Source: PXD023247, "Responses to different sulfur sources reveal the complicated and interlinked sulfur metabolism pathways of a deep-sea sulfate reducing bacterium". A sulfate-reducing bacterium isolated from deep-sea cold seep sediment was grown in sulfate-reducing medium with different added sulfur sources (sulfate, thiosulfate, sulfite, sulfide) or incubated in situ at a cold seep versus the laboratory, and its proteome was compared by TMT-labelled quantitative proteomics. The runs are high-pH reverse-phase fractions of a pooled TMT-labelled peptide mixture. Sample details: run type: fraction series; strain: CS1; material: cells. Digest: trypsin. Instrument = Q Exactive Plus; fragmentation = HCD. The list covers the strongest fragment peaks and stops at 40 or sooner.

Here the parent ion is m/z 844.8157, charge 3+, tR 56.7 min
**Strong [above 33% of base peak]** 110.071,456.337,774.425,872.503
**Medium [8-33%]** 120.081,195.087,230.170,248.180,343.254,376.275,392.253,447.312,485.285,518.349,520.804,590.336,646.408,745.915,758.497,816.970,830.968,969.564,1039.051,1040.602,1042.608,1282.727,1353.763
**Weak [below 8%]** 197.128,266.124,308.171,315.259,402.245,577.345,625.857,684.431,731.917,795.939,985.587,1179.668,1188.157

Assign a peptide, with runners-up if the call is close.
(+229.16)-LIPMVADALEAHGLPEGAAAK(+229.16)
Confidence: 0.99

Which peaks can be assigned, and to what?
imm. H 110.071
int HG 195.087
cleaved tag 230.170
int AHG 266.124
int HGL 308.171
a1 315.259
b1 343.254
y1 376.275
y2 447.312
b2 456.337
y3 518.349
y10++ 590.336
y11++ 625.857
y5 646.408
b4 684.431
b12++ 745.915
b13++ 774.425
b14++ 830.968
y7 872.503
b7 969.564
y8 985.587
y19++ 1039.051
b8 1040.602
y9 1042.608
y10 1179.668
b10 1282.727
b11 1353.763

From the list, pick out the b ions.
b1, b2, b4, b7, b8, b10, b11, b12, b13 and b14.

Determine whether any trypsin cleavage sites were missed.
Count: 0.

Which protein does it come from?
Spermidine synthase (E8L03_12515, A0ABX6NGE9), residues 449 to 469.

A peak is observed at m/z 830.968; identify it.
The peak at m/z 830.968 is the ion b14++, which here means the first 14 residues (LIPMVADALEAHGL), charge 2+.